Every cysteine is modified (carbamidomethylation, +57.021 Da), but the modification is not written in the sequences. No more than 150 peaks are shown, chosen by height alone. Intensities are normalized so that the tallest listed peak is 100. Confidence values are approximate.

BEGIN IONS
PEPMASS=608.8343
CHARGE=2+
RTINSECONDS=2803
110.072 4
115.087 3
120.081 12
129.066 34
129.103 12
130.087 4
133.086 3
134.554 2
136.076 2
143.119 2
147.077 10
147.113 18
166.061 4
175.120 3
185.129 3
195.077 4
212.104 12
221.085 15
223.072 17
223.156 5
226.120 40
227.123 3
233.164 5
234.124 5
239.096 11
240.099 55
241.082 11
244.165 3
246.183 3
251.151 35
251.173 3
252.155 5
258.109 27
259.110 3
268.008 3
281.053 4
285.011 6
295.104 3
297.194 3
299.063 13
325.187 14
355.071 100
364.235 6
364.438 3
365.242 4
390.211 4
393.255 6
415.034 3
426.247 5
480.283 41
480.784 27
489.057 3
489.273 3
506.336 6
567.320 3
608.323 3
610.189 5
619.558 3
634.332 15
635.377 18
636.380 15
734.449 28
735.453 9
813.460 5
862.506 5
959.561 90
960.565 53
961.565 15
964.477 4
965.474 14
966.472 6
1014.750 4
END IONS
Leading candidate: EQPQVELFVK [99%]
Calculated mass: 1215.6499 Da
Error: +3.4 ppm
Explained intensity: 56%
Bonds covered: 8 of 9
Protein: Chloride intracellular channel protein 1 (CLIC1, O00299)
Peaks accounted for: 120.081 = immonium F; 129.103 = y1-H2O; 130.087 = y1-NH3; 147.113 = y1; 226.120 = int. QP; 227.123 = int. QP 13C; 240.099 = b2-H2O; 241.082 = b2-NH3; 246.183 = y2; 258.109 = b2; 259.110 = b2 13C; 325.187 = int. PQV; 393.255 = y3; 480.283 = y8^2+; 480.784 = y8^2+ 13C; 489.273 = int. VELF; 506.336 = y4; 567.320 = int. PQVEL; 635.377 = y5; 636.380 = y5 13C; 734.449 = y6; 735.453 = y6 13C; 862.506 = y7; 959.561 = y8; 960.565 = y8 13C; 961.565 = y8 13C2

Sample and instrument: Species of origin: Homo sapiens. The fragmentation method was HCD.